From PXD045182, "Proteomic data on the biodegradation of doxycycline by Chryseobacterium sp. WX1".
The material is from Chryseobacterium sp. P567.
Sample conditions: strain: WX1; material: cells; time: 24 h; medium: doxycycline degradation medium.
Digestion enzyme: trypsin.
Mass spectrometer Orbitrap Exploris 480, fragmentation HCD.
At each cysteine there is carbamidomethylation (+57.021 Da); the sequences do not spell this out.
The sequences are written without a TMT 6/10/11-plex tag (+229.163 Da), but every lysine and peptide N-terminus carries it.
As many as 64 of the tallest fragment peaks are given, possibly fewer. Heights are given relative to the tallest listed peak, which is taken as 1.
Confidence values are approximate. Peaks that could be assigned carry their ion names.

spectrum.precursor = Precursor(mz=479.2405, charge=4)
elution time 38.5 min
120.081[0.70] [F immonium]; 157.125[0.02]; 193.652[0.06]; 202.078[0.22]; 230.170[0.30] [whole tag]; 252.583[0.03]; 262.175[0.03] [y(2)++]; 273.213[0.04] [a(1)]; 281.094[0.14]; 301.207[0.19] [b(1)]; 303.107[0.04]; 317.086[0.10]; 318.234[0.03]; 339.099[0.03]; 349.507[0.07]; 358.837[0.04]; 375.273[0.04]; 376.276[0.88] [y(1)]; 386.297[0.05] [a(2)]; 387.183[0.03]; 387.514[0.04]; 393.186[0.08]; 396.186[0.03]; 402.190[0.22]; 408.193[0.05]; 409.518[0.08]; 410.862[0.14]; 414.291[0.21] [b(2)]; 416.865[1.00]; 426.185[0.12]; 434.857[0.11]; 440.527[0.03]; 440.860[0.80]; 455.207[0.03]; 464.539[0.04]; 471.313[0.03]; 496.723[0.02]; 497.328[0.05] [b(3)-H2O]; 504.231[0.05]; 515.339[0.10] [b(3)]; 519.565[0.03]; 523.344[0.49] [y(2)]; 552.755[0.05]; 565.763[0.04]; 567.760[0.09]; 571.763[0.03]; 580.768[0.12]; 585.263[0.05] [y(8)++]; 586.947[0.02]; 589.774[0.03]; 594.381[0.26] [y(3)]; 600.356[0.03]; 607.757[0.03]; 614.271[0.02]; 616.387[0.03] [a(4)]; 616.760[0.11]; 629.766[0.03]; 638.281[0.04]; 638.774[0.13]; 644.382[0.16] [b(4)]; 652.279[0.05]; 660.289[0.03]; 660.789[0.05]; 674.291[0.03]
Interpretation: AITETFGSMDAFK + a calcium ion in place of two protons (+37.947 Da) (site open)
Conf.: 0.90
From protein: Superoxide dismutase (EU348_12600, A0A411DNS1)
Protein positions: 118-130